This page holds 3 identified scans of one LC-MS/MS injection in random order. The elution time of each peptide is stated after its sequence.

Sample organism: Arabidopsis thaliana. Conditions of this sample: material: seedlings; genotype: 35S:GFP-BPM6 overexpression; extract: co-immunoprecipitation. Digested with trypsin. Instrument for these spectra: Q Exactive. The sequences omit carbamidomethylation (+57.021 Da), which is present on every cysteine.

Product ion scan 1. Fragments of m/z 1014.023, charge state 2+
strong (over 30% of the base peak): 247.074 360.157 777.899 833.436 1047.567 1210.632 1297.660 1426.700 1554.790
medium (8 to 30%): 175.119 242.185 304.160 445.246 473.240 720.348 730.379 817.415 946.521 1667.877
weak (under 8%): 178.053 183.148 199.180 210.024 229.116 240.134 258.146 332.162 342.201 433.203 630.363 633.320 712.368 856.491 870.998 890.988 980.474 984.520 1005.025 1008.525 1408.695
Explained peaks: 175.119 y1+; 229.116 int DL; 240.134 int KE-H2O; 242.185 int IK; 247.074 b2+; 258.146 int KE; 304.160 y2+; 332.162 a3+; 342.201 int DLI; 360.157 b3+; 433.203 y3+; 445.246 a4+; 473.240 b4+; 633.320 y5+; 712.368 b6-H2O+; 720.348 y6+; 730.379 b6+; 777.899 y13++; 817.415 b7+; 833.436 y7+; 890.988 y15++; 946.521 y8+; 980.474 b8+; 1005.025 prec-H2O++; 1047.567 y9+; 1210.632 y10+; 1297.660 y11+; 1408.695 y12-H2O+; 1426.700 y12+; 1554.790 y13+; 1667.877 y14+
Proposed sequence: MDLIKESYTILSTVEER 0.99
RT: 126.2 min

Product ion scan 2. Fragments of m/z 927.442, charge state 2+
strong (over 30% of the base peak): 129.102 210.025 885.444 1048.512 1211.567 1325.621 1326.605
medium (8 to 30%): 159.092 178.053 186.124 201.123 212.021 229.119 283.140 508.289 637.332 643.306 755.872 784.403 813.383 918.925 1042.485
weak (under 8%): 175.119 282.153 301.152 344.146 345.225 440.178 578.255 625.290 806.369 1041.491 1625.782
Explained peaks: 175.119 y1+; 186.124 int GK; 201.123 a2+; 229.119 b2+; 301.152 int DGK; 344.146 b3+; 345.225 y3+; 508.289 y4+; 625.290 b6-H2O+; 637.332 y5+; 643.306 b6+; 755.872 y12++; 784.403 y6+; 806.369 b7+; 813.383 y13++; 885.444 y7+; 918.925 prec-NH3++; 1048.512 y8+; 1211.567 y9+; 1325.621 y10+
Proposed sequence: VEDGKNYYTFEYGLR 0.99
RT: 93.3 min

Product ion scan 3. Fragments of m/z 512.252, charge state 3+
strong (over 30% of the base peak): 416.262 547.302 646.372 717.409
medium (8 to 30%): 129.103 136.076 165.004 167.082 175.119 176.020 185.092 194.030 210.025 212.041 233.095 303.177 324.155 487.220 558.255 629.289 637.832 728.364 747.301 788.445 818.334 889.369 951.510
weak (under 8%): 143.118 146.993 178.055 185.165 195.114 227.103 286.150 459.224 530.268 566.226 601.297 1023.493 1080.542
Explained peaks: 136.076 imm. Y; 175.119 y1+; 195.114 int PP; 227.103 int PE; 233.095 a2+; 286.150 y2-NH3+; 303.177 y2+; 324.155 int PPE; 416.262 y3+; 487.220 int PPEY; 547.302 y4+; 558.255 int PPEYA; 566.226 b5-H2O+; 629.289 int PPEYAA; 637.832 y11++; 646.372 y5+; 717.409 y6+; 747.301 b6+; 788.445 y7+; 818.334 b7+; 889.369 b8+; 951.510 y8+; 1080.542 y9+
Proposed sequence: EMPPEYAAVMIQR 0.99
RT: 100.8 min